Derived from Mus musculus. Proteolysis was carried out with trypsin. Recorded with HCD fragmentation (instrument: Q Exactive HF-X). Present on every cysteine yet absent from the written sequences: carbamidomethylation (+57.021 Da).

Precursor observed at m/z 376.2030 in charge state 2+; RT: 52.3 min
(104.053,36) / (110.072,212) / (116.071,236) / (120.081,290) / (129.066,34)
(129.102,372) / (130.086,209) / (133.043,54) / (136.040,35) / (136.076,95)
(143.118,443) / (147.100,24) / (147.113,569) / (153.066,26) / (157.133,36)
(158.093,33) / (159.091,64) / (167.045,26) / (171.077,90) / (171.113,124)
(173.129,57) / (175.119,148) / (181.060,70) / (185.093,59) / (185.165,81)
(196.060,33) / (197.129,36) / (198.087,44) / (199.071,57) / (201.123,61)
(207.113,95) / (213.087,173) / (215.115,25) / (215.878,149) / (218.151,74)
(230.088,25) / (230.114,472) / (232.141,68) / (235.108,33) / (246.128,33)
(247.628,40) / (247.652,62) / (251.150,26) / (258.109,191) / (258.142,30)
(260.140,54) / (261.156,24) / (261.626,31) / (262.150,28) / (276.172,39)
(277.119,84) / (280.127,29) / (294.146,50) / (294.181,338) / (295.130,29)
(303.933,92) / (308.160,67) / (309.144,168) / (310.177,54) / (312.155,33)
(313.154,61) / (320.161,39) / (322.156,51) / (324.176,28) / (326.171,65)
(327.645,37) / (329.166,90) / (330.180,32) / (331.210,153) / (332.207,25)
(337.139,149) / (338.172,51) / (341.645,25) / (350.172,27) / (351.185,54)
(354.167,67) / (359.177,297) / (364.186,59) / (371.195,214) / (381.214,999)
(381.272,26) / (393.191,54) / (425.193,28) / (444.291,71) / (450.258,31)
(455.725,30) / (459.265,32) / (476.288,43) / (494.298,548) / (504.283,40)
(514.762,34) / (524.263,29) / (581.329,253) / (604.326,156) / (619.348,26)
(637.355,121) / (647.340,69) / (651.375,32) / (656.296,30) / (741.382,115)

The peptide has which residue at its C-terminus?
K, lysine.

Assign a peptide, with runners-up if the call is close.
GAELAYK 0.90

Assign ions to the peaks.
147.113,y1 +K
310.177,y2 +Y
381.214,y3 +A
494.298,y4 +L
247.652,y4^2+
129.066,b2 +GA
258.109,b3 +E
371.195,b4 +L
129.102,y1-18
130.086,y1-17
364.186,y3-17
476.288,y4-18
230.114,a3
136.076,immonium Y

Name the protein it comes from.
Anoctamin-8 (Ano8, Q6PB70), residues 306 to 312.